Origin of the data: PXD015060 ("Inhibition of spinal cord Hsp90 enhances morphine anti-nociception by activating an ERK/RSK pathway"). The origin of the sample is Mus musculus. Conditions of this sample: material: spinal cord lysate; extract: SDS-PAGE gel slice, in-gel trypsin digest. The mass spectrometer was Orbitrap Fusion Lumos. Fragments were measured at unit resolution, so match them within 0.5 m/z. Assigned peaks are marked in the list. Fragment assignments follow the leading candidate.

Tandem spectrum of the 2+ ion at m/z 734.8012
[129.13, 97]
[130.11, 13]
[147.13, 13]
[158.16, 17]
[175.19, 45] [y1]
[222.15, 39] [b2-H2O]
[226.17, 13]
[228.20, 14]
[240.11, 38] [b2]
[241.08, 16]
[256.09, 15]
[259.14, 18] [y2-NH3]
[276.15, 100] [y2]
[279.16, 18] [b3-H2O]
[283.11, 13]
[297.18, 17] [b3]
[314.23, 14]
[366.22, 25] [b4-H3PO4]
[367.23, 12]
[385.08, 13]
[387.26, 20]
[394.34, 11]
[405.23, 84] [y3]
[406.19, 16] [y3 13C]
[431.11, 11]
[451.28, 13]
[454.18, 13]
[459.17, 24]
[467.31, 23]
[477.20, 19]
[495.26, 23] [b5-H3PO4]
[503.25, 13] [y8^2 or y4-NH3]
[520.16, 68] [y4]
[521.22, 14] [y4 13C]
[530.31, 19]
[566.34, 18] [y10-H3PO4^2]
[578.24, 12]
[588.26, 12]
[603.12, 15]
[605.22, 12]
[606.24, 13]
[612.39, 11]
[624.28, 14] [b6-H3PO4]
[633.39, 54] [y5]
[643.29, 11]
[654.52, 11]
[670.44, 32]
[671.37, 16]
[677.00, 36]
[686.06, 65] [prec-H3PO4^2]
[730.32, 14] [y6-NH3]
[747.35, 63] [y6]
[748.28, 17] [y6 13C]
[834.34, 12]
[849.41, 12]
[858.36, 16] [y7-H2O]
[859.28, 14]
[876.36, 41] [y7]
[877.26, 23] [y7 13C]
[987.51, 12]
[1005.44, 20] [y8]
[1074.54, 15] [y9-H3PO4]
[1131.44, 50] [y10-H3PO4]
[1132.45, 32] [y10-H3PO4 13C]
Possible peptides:
1) [Ammonia-loss]-QKGS[Phospho]EENLDETR | secure, 99%
PTMs: ammonia loss on the N-terminus and phosphorylation on S4
Elemental formula: C55H90N17O28P
Cleavages seen: 10 of 11
Protein match: Alpha-adducin (Add1, Q9QYC0)
Residues: 583-594
Observed mass: 1467.588 Da
Order taken from the database: Q1-K2